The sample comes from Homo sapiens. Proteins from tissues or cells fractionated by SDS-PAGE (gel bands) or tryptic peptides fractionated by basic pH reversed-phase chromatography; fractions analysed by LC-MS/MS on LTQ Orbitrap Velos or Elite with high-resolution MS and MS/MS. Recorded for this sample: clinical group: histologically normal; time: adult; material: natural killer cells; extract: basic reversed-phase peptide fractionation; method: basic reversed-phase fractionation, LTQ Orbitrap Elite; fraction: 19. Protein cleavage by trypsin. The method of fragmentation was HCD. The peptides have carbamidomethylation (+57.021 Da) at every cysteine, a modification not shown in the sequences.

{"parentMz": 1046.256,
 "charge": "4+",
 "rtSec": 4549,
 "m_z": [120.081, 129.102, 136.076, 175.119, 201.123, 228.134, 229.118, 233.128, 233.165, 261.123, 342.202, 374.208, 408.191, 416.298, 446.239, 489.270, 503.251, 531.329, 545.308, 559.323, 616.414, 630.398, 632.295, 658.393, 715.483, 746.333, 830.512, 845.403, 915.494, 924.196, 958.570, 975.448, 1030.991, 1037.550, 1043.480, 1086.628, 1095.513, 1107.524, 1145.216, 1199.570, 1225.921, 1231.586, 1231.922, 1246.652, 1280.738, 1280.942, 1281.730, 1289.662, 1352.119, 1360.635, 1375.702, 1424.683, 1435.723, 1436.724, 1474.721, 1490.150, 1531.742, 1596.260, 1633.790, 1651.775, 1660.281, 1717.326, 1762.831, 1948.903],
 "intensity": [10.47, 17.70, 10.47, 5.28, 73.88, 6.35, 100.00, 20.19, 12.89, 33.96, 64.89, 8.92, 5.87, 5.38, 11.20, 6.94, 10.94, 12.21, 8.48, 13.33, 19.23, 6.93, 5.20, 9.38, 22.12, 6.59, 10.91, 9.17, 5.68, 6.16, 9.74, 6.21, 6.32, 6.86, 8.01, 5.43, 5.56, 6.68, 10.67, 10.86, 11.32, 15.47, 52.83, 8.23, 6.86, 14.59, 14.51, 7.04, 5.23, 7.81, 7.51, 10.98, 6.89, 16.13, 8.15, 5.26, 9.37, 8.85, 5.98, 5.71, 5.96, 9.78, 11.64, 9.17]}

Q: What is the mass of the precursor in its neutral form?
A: 4180.995 Da = 4 × (m/z − 1.00728).

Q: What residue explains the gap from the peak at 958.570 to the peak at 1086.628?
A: Gap 128.058: glutamine (Q), residue mass 128.059.

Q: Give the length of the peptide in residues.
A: It has 33 residues.

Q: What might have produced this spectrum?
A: DILFPYIEEN[Deamidated]VKEYLQTHWEEEECQQDVSLLRK
Posterior probability: 90%

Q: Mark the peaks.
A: 229.118 b2, 201.123 a2, 342.202 b3, 1231.922 y29+++, 261.123 int(PY), 715.483 y6, 233.128 int(PY-CO), 616.414 y5, 129.102 y1-H2O, 1280.942 y30+++, 1762.831 y14, 1424.683 y22++, 503.251 int(PYIE), 830.512 y7, 1199.570 y28+++, 1145.216 y27+++, 120.081 Imm-F, 136.076 Imm-Y, 1717.326 y27++, 958.570 y8, 1531.742 y24++, 1948.903 y15, 374.208 int(PYI), 1596.260 y25++, 1246.652 y10, 1043.480 y16++, 1360.635 y21++, 1375.702 y11, 489.270 b4, 1107.524 y26+++, 1633.790 y13, 408.191 int(FPY), 1651.775 y26-H2O++, 1086.628 y9, 416.298 y3, 1352.119 y21-NH3++, 632.295 int(PYIEE)

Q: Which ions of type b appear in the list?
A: b2, b3 and b4.

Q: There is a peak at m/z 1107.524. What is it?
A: What appears at m/z 1107.524 is y26+++, namely the last 26 residues (EENVKEYLQTHWEEEECQQDVSLLRK), charge 3+.

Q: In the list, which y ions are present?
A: y3, y5, y6, y7, y8, y9, y10, y11, y13, y14, y15, y16, y21, y22, y24, y25, y26, y27, y28, y29 and y30.

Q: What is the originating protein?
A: Enolase-phosphatase E1 (ENOPH1, Q9UHY7), residues 29 to 61.